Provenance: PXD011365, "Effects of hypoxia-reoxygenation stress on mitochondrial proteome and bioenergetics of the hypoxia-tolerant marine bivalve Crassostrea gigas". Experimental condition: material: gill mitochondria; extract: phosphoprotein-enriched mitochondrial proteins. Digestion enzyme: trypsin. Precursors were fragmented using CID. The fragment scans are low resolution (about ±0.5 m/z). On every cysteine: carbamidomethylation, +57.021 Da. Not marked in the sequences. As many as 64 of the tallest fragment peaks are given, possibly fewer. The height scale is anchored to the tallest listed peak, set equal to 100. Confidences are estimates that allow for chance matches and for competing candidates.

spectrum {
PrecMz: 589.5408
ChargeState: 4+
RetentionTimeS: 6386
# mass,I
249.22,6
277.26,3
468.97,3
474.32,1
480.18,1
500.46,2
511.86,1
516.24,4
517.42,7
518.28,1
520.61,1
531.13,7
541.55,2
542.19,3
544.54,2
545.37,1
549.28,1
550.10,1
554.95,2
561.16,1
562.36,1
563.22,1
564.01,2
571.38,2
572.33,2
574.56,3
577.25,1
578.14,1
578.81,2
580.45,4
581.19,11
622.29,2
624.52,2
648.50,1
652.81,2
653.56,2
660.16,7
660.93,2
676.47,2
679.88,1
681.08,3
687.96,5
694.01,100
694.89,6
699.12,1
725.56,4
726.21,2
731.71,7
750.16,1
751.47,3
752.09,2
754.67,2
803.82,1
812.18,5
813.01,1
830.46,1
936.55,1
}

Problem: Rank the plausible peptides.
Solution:
#1 YLTNLKPETFDGHYSDIWR: 99%

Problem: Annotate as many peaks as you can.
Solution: [(249.22, "a2"), (277.26, "b2"), (517.42, "y8^2"), (572.33, "y4-17"), (694.01, "y17^3")]

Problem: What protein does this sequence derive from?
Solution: Mitochondria-eating protein C-terminal domain-containing protein (A0A8W8KMA0), residues 274 to 292.

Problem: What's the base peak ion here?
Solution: mz=694.01; ion=y17^3; description=the last 17 residues (TNLKPETFDGHYSDIWR), charge 3+

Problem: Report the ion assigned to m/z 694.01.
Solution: The ion y17^3 gives the peak at m/z 694.01; it corresponds to the last 17 residues (TNLKPETFDGHYSDIWR), charge 3+.

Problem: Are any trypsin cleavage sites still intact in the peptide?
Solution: No.